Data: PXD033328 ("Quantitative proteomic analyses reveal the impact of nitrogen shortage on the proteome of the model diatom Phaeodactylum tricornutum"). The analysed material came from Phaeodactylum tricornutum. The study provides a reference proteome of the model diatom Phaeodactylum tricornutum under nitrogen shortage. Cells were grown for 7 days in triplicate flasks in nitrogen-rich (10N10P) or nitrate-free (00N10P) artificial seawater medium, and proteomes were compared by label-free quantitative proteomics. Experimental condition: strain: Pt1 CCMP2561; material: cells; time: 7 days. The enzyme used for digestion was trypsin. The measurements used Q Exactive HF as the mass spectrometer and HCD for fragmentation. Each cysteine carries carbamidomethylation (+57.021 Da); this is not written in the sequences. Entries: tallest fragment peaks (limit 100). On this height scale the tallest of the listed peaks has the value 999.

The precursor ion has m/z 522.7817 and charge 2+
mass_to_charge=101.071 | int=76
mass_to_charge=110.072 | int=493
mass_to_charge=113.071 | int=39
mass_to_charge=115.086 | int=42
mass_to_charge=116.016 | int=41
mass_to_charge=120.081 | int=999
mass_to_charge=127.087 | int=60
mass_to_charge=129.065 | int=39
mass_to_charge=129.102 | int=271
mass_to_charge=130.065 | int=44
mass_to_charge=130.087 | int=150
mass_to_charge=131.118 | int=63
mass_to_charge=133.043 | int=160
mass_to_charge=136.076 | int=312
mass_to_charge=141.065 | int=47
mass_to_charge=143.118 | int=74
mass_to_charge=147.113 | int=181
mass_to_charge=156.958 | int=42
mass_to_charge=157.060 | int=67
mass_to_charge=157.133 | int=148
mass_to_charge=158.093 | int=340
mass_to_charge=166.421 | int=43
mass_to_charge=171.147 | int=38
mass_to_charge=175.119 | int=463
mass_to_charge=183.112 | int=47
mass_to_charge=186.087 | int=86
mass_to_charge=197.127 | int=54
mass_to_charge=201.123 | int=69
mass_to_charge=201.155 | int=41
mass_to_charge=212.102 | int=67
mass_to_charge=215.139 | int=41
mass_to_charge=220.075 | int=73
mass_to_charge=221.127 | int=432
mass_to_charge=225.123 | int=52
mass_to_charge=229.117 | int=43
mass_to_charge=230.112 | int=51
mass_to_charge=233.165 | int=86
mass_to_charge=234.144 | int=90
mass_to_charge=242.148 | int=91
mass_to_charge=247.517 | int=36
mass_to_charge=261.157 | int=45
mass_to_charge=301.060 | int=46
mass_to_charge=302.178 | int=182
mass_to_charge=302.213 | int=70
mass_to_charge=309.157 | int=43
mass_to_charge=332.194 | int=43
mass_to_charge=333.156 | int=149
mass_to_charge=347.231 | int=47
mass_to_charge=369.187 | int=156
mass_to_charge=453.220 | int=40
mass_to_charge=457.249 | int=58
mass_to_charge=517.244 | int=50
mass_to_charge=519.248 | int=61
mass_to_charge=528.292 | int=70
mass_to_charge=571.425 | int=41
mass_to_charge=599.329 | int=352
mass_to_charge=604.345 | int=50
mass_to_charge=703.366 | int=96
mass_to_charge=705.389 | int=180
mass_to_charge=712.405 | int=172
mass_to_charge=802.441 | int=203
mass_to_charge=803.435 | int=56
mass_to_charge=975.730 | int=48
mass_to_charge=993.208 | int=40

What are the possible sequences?
NAFLAAAPNR [very high]

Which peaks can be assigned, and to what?
immonium F (120.081), a2 (158.093), y1 (175.119), b2 (186.087), internal-AFL (332.194), b3 (333.156), y3-NH3 (369.187), y4 (457.249), y5 (528.292), y6 (599.329), y7 (712.405)

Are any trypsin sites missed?
Count: 0.

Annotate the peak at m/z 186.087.
m/z 186.087, ion b2, the first 2 residues (NA), charge 1+.